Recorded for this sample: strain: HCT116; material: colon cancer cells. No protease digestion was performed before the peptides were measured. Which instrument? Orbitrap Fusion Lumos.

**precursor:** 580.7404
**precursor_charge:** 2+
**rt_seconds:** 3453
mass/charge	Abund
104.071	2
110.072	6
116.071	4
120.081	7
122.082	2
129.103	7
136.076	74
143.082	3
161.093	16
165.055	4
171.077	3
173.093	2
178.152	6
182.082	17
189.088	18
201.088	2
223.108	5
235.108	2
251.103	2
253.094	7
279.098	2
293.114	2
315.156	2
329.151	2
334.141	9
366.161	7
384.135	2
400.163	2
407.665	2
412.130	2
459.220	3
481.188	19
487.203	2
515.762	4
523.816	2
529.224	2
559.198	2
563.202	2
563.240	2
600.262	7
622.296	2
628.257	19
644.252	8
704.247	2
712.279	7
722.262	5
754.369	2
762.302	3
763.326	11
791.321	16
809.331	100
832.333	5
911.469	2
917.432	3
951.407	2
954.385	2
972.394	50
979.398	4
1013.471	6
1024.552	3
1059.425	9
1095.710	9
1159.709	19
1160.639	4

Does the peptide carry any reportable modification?
No reportable modification.

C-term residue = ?
That is tyrosine (Y).

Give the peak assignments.
y1 +Y at 182.082; y2 +F at 329.151; y5 +MHD at 712.279; y6 +P at 809.331; y7 +Y at 972.394; y8 +S at 1059.425; b2 +TS at 189.088; b7 at 832.333; b8 +F at 979.398; y6-H2O at 791.321; y7-H2O at 954.385; b2-H2O at 171.077; b3-H2O at 334.141; b7-H2O++ at 407.665; a2 at 161.093; a8 at 951.407; internal-SY-CO at 223.108; internal-SY at 251.103; internal-HD at 253.094; internal-PMH at 366.161; internal-MHD at 384.135; internal-HDF at 400.163; internal-PMHD at 481.188; internal-YPMH at 529.224; internal-PMHDF at 628.257; H immonium at 110.072; F immonium at 120.081; Y immonium at 136.076

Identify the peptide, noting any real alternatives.
TSYPMHDFY
Est. probability: 0.99
Alternative assignments: -

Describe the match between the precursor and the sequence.
The computed m/z is 580.7395; the error is therefore +1.6 ppm.